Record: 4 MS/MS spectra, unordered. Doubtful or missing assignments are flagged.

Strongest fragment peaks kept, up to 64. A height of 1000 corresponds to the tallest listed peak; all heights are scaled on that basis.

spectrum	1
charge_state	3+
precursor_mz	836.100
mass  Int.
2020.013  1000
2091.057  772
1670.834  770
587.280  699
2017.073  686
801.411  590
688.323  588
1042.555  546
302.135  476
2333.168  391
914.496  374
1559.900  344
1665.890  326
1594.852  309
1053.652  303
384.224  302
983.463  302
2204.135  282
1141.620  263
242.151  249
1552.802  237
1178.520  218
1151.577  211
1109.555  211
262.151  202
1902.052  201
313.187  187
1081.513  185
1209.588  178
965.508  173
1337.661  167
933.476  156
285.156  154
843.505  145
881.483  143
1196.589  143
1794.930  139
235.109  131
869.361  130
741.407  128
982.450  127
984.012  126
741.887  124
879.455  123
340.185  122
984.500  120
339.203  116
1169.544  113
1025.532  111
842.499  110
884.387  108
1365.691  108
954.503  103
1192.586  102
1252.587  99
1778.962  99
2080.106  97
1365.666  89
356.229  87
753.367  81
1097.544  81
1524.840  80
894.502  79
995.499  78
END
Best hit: AVAAAPAEAEQDQLVQLLTPEGER (fairly confident)
Molecular formula: C107H176N30O39 | Monoisotopic mass: 2505.2711 Da | Bonds covered: 11 of 23 | Measured neutral mass: 2505.278 Da | Residues the ladder does not order: A1-A3, P6-Q13, E21-R24
Fragment annotation: {"b3": 242.151, "b4": 313.187, "a5": 356.229, "b5": 384.224, "y5": 587.280, "y6": 688.323, "y7": 801.411, "y8": 914.496, "y9-NH3": 1025.532, "y9": 1042.555, "y20++": 1097.544, "y10": 1141.620, "b13": 1252.587, "b14": 1365.666, "b20": 2017.073}

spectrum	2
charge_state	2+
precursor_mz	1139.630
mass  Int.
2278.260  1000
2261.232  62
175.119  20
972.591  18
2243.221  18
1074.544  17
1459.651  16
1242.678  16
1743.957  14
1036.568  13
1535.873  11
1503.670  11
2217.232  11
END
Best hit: HAGLRPVVVHGGGPQISAQLER (tentative)
Measured neutral mass: 2277.245 Da
Fragment annotation: {"y1": 175.119, "y17": 1743.957, "precursor": 2278.260}

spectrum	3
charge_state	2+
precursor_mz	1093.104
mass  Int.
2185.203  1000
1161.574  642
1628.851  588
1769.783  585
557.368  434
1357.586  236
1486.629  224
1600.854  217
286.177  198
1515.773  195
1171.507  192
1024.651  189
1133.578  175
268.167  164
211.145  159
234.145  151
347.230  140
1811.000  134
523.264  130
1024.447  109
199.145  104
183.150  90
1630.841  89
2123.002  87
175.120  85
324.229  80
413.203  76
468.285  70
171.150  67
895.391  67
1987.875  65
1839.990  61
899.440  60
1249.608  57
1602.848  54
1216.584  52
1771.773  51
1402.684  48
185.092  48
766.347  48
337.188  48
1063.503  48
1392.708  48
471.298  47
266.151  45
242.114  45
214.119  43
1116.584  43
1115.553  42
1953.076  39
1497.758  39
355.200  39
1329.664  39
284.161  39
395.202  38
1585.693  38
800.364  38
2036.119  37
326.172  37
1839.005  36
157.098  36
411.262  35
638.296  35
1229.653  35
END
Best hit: VRDWNEVYVPGSLLPIISK (fairly confident)
Molecular formula: C102H161N25O28 | Monoisotopic mass: 2184.1943 Da | Bonds covered: 8 of 18 | Measured neutral mass: 2184.193 Da | Residues the ladder does not order: V1-E6, Y8-V9, P10-S12, P15-I16, S18-K19
Fragment annotation: {"y2": 234.145, "int. PGS": 242.114, "int. LLP": 324.229, "y3": 347.230, "int. PGSL": 355.200, "int. SLLP": 411.262, "int. PGSLL": 468.285, "y5": 557.368, "b6": 800.364, "b7": 899.440, "y10": 1024.651, "a9": 1133.578, "b9": 1161.574, "b12": 1402.684, "b13-H2O": 1497.758, "b13": 1515.773, "a14": 1600.854, "b14": 1628.851, "a16": 1811.000, "b16": 1839.005, "precursor": 2185.203}

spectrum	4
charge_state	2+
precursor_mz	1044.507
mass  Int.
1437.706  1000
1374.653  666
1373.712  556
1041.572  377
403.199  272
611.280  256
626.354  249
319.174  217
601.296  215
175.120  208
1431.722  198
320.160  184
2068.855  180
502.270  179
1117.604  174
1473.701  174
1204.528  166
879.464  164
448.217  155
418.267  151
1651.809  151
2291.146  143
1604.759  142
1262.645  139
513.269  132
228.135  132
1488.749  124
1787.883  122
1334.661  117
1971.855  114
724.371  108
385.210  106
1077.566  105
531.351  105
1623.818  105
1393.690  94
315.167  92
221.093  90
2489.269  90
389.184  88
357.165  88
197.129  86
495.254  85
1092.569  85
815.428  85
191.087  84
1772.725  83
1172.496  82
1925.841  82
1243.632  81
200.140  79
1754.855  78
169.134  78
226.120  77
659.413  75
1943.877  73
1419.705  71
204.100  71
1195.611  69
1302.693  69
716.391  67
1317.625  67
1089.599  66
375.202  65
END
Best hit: YGVMSIPTM[+15.9949]NVYQGGEVVK (fairly confident)
Molecular formula: C92H146N22O29S2 | Monoisotopic mass: 2087.0067 Da | Bonds covered: 6 of 18 | Measured neutral mass: 2086.999 Da | Residues the ladder does not order: Y1-G2, M4-I6, P7-M9, N10-V11, Q13-K19
Fragment annotation: {"b2": 221.093, "b3": 320.160, "y7": 716.391, "y8": 879.464, "y10": 1092.569, "y13-CH4SO": 1373.712, "y13-H2O": 1419.705, "y13": 1437.706}

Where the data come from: Species of origin: Streptomyces rimosus subsp. rimosus. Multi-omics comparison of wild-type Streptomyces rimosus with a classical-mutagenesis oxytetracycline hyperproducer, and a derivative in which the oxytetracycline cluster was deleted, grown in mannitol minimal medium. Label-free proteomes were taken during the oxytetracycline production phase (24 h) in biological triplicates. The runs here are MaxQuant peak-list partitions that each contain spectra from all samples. The proteins had been digested by trypsin. Source instrument: Q Exactive HF. Peaks come from MaxQuant's processed lists, in which most multiply charged fragments are given as 1+.